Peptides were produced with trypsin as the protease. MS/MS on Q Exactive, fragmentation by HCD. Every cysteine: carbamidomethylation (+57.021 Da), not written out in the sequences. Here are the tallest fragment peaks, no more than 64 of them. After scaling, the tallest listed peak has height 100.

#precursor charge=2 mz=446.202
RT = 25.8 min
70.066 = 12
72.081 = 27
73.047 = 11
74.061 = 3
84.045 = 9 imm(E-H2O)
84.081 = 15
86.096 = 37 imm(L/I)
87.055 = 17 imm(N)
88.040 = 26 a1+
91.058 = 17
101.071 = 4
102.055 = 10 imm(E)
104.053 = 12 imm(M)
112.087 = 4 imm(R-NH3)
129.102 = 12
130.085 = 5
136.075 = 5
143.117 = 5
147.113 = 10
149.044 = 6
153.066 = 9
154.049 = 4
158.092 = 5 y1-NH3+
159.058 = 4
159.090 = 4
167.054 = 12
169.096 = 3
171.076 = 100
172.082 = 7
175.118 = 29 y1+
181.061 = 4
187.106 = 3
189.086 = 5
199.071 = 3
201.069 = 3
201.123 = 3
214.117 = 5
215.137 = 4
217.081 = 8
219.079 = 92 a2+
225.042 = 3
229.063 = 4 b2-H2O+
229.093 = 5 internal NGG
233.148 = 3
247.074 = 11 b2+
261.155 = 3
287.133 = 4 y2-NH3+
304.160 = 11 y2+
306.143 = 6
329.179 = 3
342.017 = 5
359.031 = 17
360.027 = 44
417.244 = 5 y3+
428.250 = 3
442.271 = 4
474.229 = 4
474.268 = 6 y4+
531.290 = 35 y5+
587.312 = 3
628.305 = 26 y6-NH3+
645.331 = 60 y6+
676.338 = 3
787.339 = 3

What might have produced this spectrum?
DMNGGIER
ID confidence: secure, 99%
Alternative assignments: n/a